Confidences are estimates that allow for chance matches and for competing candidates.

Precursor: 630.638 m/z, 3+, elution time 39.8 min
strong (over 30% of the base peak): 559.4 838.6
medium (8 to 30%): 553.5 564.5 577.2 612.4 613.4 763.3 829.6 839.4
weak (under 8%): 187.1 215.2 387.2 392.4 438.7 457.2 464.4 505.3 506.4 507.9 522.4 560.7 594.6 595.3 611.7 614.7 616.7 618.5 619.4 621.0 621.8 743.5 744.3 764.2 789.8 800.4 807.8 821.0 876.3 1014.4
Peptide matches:
1. DVPGC(cam)LMQILQ(deam)ETQEK, 0.50
2. DVPGC(cam)LMQILQETQ(deam)EK, 0.35
The site of the modification is ambiguous.
Precursor neutral mass: 1888.892 Da
Annotation for the first candidate: 838.6 = y14²⁺; 559.4 = y9²⁺; 763.3 = y6; 829.6 = y14-H2O²⁺; 564.5 = b10²⁺; 876.3 = y7; 215.2 = b2; 507.9 = b9²⁺; 438.7 = y7²⁺; 1014.4 = b9; 187.1 = a2; 764.2 = y6+i; 789.8 = y13²⁺; 505.3 = y4

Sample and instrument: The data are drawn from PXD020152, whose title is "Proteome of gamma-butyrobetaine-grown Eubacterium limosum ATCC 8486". The sample under study is from Eubacterium limosum. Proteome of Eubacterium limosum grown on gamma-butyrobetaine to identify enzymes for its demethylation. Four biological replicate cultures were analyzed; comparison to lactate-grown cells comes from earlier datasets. Recorded for this sample: strain: ATCC 8486; genome: CP019962.1; material: cells; treatment: gamma-butyrobetaine as growth substrate; dose: 50 mM; medium: defined anaerobic low salt medium. enzyme=trypsin. Instrument used: Orbitrap Fusion. Fragments were measured at unit resolution, so match them within 0.5 m/z.